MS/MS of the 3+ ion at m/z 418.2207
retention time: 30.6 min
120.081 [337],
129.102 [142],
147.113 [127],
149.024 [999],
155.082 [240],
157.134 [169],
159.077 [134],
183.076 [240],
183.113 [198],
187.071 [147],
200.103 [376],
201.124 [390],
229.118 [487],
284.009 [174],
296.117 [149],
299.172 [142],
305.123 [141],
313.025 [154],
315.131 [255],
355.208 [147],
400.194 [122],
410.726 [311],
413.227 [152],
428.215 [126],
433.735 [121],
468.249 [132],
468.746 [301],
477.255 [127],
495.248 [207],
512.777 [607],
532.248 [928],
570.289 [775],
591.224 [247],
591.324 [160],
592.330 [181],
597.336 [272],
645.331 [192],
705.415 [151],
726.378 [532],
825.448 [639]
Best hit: LDAQVQ[Deamidated]ELHAK
Reliability: almost certain, 99%
Precursor mass error: -4.5 ppm; Matched intensity: 53%; Cleavages seen: 8 of 10; From protein: Myosin-10 (MYH10, P35580); Order not shown by the fragments: E7-L8, H9-A10
Peak annotations:
120.081 [337] "n/a",
129.102 [142] "y(1)-H2O",
147.113 [127] "y(1)",
149.024 [999] "n/a",
155.082 [240] "n/a",
157.134 [169] "n/a",
159.077 [134] "int. DA-CO",
183.076 [240] "n/a",
183.113 [198] "n/a",
187.071 [147] "int. DA",
200.103 [376] "int. AQ",
201.124 [390] "a(2)",
229.118 [487] "b(2)",
284.009 [174] "n/a",
296.117 [149] "n/a",
299.172 [142] "y(5)^2+",
305.123 [141] "n/a",
313.025 [154] "n/a",
315.131 [255] "int. DAQ",
355.208 [147] "y(3)",
400.194 [122] "n/a",
410.726 [311] "n/a",
413.227 [152] "y(7)^2+",
428.215 [126] "b(4)",
433.735 [121] "n/a",
468.249 [132] "y(8)-H2O^2+",
468.746 [301] "y(8)-NH3^2+",
477.255 [127] "y(8)^2+",
495.248 [207] "n/a",
512.777 [607] "y(9)^2+",
532.248 [928] "n/a",
570.289 [775] "y(10)^2+",
591.224 [247] "n/a",
591.324 [160] "n/a",
592.330 [181] "n/a",
597.336 [272] "y(5)",
645.331 [192] "n/a",
705.415 [151] "n/a",
726.378 [532] "y(6)",
825.448 [639] "y(7)"

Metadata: The sample was taken from Homo sapiens. The peptides result from digestion with trypsin. For these spectra the fragmentation method was HCD.